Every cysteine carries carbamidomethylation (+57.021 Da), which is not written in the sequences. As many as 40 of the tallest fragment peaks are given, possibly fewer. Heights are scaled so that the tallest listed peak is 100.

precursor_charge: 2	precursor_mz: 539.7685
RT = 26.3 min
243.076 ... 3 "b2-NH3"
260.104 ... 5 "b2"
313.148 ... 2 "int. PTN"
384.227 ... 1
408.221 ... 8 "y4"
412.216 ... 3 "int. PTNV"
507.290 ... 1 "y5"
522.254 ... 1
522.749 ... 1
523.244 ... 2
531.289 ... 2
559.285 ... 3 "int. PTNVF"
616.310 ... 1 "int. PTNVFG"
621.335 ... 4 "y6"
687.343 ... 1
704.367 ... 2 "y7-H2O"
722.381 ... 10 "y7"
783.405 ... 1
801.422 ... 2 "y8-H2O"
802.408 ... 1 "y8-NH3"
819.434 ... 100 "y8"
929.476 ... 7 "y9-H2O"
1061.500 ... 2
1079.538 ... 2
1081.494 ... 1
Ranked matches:
- MQPTNVFGGK [0.99]
Modified residues: none
Calculated mass: 1077.5277 Da
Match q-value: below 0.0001
Organism: Caulobacter vibrioides
Cleavage: one end was not made by the enzyme

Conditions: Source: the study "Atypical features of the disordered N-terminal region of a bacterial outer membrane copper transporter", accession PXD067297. Species of origin: Caulobacter vibrioides NA1000. Experimental condition: strain: NA1000; medium: PYE. The peptides come from proteins digested with trypsin. The instrument in this experiment was timsTOF Pro.